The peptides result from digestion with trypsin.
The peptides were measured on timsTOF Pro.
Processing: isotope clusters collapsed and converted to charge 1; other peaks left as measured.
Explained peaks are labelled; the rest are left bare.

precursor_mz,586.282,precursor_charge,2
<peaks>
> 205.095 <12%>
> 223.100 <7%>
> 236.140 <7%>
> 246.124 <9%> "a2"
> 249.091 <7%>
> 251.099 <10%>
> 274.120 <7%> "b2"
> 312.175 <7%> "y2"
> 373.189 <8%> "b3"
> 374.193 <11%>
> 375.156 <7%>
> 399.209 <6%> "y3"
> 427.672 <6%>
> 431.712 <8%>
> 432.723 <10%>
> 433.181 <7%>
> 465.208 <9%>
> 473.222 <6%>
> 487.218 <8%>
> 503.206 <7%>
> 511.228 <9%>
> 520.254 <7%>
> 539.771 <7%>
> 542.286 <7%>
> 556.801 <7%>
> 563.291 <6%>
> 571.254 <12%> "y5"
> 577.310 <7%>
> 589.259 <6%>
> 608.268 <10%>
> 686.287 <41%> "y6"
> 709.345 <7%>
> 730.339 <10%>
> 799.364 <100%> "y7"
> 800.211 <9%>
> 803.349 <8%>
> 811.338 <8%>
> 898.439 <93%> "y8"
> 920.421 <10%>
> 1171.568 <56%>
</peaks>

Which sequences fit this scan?
C[+57.0215]LVLDGDSHR
Probability correct: 0.90

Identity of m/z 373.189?
It is b3 at m/z 373.189: the first 3 residues (CLV), charge 1+.

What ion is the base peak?
The signal at m/z 799.364 corresponds to y7, namely the last 7 residues (LDGDSHR), charge 1+.